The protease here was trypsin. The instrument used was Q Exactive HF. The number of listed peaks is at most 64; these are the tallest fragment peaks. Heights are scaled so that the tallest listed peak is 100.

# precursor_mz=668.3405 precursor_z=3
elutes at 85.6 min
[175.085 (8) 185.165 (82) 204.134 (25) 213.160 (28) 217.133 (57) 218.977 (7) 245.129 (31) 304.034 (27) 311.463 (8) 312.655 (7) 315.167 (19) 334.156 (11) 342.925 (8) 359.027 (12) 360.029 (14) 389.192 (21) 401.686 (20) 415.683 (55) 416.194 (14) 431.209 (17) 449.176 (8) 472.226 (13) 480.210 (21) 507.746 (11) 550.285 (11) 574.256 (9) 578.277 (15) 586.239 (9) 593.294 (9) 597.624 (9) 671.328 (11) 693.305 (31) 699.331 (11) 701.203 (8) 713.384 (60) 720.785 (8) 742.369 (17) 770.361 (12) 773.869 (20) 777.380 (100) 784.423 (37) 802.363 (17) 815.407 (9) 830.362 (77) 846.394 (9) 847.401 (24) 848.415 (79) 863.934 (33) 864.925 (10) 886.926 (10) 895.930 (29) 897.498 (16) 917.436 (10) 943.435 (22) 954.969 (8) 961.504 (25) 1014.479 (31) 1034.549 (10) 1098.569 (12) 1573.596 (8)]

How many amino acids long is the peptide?
It contains 17 residues.

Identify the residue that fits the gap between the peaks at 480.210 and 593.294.
The gap is 113.084, which matches leucine or isoleucine (L/I), residue mass 113.084.

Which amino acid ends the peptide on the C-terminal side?
Lysine, symbol K.

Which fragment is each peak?
mz,ion
204.134,y2 +GK
480.210,y4 +M[Oxidation]E
593.294,y5 +I
777.380,y7 +PS
389.192,y7^2
848.415,y8 +A
961.504,y9 +I
1098.569,y10 +H
773.869,y13^2 +WFD
847.401,y14^2 +F
895.930,y15^2 +P
597.624,y15^3
213.160,b2 +VL
315.167,y3-H2O
713.384,y7-CH4SO
784.423,y8-CH4SO
416.194,y8-NH3^2
897.498,y9-CH4SO
815.407,y14-CH4SO^2
863.934,y15-CH4SO^2
886.926,y15-H2O^2
185.165,a2
431.209,internal PFW
574.256,internal PSIM[Oxidation]E
578.277,internal PFWF
586.239,internal WFDH
693.305,internal PFWFD
830.362,internal PFWFDH

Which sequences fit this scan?
VLPFWFDHIAPSIM[Oxidation]EGK
Assignment confidence: 99%